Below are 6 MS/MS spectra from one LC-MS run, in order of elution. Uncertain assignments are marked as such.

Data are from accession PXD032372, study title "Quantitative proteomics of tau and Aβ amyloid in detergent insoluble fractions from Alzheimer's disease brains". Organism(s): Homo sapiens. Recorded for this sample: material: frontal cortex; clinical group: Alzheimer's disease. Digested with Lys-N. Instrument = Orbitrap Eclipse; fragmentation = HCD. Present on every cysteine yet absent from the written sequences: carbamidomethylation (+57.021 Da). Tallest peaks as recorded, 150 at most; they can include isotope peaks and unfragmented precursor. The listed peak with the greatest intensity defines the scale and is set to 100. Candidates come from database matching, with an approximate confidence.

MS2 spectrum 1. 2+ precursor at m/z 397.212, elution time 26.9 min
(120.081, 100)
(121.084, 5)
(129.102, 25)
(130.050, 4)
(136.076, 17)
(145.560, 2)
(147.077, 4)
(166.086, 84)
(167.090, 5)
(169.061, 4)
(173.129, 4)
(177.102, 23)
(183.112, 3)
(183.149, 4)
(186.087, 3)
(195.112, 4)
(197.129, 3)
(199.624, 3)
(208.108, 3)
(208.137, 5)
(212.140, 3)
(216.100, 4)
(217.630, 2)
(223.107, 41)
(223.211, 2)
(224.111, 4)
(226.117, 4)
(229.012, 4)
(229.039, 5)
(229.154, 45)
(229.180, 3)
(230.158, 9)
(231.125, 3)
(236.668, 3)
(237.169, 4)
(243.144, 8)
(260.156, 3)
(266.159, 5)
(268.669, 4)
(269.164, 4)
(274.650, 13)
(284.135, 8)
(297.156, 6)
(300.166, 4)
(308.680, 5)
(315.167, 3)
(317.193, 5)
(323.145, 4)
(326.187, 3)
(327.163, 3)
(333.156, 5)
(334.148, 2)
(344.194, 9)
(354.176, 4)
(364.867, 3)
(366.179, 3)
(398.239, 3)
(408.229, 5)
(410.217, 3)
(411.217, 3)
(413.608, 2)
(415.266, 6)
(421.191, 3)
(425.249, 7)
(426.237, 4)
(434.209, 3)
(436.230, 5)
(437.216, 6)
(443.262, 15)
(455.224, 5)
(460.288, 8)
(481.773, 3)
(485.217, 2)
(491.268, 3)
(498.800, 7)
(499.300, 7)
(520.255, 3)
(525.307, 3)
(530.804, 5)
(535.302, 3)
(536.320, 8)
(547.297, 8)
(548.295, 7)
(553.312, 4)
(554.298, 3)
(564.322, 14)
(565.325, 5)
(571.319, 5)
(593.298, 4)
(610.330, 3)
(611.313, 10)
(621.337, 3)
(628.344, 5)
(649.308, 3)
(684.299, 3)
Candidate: KNTVQGF
Posterior probability: 90%
Fragment matches: 120.081 (immonium F), 166.086 (y1), 223.107 (y2), 443.262 (b4), 611.313 (b6-17), 344.194 (b3), 243.144 (b2), 425.249 (b4-18), 415.266 (a4), 297.156 (internal NTV-18), 628.344 (b6), 571.319 (b5), 167.090 (y1+i), 121.084 (immonium F+i), 333.156 (y3-18), 226.117 (b2-17), 426.237 (b4-17), 224.111 (y2+i), 553.312 (b5-18), 315.167 (internal NTV), 326.187 (b3-18), 186.087 (internal QG), 610.330 (b6-18), 554.298 (b5-17), 327.163 (b3-17)

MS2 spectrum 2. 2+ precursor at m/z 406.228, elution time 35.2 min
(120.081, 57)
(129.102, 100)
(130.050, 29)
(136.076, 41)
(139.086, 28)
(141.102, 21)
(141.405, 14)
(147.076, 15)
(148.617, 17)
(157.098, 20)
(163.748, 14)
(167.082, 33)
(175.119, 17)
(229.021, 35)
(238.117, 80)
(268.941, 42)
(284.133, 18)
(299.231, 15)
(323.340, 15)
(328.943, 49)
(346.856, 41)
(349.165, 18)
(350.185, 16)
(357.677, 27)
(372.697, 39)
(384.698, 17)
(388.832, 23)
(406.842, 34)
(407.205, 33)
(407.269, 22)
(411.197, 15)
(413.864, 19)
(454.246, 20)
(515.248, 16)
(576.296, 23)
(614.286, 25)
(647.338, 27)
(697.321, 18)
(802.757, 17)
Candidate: no peptide assigned

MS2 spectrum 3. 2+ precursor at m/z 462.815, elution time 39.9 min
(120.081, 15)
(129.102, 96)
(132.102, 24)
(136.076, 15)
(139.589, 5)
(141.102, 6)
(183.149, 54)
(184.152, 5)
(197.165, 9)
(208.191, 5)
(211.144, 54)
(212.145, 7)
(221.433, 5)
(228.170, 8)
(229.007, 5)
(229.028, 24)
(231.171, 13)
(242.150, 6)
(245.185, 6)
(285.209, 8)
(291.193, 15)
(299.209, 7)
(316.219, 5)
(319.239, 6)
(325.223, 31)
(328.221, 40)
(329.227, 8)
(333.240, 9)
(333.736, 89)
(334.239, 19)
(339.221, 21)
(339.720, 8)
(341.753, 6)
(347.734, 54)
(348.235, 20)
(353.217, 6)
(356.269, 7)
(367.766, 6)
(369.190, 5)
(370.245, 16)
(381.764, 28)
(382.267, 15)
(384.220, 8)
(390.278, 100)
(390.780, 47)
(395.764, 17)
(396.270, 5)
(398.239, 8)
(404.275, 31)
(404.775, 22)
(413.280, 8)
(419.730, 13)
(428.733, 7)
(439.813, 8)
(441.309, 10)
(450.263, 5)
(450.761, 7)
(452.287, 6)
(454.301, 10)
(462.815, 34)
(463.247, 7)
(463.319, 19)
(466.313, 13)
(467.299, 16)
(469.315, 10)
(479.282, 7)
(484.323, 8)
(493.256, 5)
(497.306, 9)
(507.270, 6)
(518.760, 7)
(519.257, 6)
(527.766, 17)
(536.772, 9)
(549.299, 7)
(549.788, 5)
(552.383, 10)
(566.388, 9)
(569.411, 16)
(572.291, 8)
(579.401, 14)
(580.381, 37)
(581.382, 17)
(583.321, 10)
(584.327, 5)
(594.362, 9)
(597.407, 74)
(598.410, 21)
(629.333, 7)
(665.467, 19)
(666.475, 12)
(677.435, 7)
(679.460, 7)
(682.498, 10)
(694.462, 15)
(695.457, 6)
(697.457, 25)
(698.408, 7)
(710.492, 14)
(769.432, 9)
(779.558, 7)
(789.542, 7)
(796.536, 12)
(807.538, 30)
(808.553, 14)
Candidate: KVKQLPLV
Posterior probability: 98%
Fragment matches: 597.407 (b5), 211.144 (b2-17), 347.734 (b6^2), 328.221 (y3), 580.381 (b5-17), 462.815 (prec^2), 404.275 (b7^2), 807.538 (b7), 697.457 (y6), 404.775 (b7^2+i), 598.410 (b5+i), 339.221 (b6-17^2), 348.235 (b6^2+i), 463.319 (prec^2+i), 395.764 (b7-17^2), 581.382 (b5-17+i), 370.245 (internal KQL), 569.411 (a5), 467.299 (b4-17), 694.462 (b6), 579.401 (b5-18), 466.313 (b4-18), 231.171 (y2), 796.536 (y7), 454.301 (prec-17^2), 441.309 (y4), 469.315 (internal VKQL), 228.170 (b2), 329.227 (y3+i), 484.323 (b4), 339.720 (b6-17^2+i), 677.435 (b6-17), 356.269 (b3), 789.542 (b7-18), 299.209 (b5^2), 212.145 (b2-17+i), 452.287 (internal QLPL)

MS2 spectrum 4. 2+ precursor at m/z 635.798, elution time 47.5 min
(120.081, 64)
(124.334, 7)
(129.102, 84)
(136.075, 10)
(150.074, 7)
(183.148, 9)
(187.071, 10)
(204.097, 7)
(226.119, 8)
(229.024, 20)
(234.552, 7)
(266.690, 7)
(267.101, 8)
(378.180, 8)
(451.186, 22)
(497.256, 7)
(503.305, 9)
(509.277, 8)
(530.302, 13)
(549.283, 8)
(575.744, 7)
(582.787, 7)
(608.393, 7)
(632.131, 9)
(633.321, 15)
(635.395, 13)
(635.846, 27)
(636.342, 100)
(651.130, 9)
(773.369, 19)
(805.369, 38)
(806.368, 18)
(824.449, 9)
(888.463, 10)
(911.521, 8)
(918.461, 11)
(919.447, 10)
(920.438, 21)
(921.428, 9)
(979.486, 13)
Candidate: KM[Oxidation]NPQSAFFQG
Posterior probability: 85%
Alternative assignments: another sequence or form (confidence 15%)
Fragment matches: 120.081 (immonium F), 920.438 (b8), 773.369 (b7), 187.071 (y2-17), 378.180 (b7-18^2), 204.097 (y2)

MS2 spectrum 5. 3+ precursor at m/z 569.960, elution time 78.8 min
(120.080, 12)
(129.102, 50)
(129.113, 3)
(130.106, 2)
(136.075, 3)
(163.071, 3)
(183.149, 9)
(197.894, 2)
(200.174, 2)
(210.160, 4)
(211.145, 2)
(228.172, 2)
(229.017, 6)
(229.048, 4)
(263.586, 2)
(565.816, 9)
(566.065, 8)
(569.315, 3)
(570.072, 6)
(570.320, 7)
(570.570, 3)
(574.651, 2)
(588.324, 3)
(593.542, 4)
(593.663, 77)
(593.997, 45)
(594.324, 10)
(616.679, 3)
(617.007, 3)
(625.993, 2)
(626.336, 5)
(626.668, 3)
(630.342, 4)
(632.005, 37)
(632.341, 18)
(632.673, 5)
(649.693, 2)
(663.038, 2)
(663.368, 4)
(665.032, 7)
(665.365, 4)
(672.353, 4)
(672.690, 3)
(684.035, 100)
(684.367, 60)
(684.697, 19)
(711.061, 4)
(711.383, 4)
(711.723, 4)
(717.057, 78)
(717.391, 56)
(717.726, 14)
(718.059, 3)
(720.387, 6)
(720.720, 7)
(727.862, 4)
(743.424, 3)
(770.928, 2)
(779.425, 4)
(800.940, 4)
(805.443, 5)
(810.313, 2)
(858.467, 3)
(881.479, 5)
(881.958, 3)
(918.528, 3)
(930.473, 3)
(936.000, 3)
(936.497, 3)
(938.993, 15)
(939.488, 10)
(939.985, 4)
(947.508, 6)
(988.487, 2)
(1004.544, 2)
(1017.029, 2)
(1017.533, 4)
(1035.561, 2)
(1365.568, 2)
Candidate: unidentified

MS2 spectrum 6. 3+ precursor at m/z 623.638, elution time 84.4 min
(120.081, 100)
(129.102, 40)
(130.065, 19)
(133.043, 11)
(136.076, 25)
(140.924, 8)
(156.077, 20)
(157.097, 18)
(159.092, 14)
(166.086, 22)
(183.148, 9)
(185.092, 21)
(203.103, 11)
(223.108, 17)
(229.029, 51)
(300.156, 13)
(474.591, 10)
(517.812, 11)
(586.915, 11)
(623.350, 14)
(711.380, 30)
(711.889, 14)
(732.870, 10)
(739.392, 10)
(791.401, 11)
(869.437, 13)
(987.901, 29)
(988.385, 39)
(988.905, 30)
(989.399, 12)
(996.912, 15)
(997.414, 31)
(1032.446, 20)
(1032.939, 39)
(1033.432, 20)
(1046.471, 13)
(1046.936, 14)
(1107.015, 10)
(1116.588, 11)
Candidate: unidentified